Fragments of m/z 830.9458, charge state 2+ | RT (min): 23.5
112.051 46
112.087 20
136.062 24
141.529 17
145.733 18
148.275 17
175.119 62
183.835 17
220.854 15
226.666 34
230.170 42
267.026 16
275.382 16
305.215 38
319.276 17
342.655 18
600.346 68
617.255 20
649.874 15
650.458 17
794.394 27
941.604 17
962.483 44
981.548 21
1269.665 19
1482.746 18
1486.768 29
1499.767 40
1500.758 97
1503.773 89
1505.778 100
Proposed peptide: [+304.2071]-SGGSSGGPAVPTVQR
How sure: 90%
Calculated monoisotopic mass: 1659.8865 Da; Precursor error: -5.7 ppm; Matched intensity: 32%; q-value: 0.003; Protein: Staphylococcal nuclease domain-containing protein 1 (SND1, Q7KZF4); Species: Homo sapiens; Measured neutral mass: 1659.877 Da
Assignments:
112.051 46 unknown
112.087 20 imm(R-NH3)
136.062 24 unknown
141.529 17 unknown
145.733 18 unknown
148.275 17 unknown
175.119 62 y(1)
183.835 17 unknown
220.854 15 unknown
226.666 34 unknown
230.170 42 unknown
267.026 16 unknown
275.382 16 unknown
305.215 38 intact tag
319.276 17 unknown
342.655 18 unknown
600.346 68 y(5)
617.255 20 unknown
649.874 15 unknown
650.458 17 unknown
794.394 27 b(7)
941.604 17 unknown
962.483 44 b(9)
981.548 21 y(10)
1269.665 19 y(14)
1482.746 18 unknown
1486.768 29 b(14)
1499.767 40 unknown
1500.758 97 unknown
1503.773 89 unknown
1505.778 100 unknown

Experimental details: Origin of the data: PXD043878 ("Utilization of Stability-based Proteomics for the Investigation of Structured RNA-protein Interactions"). The sample comes from Homo sapiens. Sample details: strain: LNCaP; material: nuclear lysate. Peptides were generated by digestion with trypsin. Note that the data were acquired on Orbitrap Exploris 480 with HCD fragmentation.